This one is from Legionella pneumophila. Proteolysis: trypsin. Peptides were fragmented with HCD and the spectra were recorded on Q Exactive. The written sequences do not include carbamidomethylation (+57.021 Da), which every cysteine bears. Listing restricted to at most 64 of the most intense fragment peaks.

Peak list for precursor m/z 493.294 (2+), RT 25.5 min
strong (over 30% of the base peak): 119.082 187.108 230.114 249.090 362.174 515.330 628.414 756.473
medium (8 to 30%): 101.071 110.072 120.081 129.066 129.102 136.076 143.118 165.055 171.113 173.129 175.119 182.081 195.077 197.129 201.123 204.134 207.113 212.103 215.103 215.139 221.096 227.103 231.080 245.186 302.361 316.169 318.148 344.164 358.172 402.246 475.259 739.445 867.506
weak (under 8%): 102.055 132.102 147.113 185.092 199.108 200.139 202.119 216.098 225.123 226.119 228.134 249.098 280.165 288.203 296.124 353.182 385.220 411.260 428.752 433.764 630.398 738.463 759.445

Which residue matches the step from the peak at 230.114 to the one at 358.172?
The two peaks differ by 128.058; this matches glutamine (Q), residue mass 128.059.

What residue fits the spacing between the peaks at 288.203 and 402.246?
Delta = 114.043; match: asparagine (N) (residue mass 114.043).

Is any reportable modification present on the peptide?
Negative.

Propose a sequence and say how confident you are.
{"TQQLINLR": "99%"}

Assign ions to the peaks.
- 756.473: y6
- 628.414: y5
- 230.114: b2
- 515.330: y4
- 402.246: y3
- 175.119: y1
- 101.071: immonium Q
- 739.445: y6-NH3
- 358.172: b3
- 867.506: y7-NH3
- 212.103: b2-H2O
- 288.203: y2
- 385.220: y3-NH3
- 202.119: a2

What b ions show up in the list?
b2 and b3.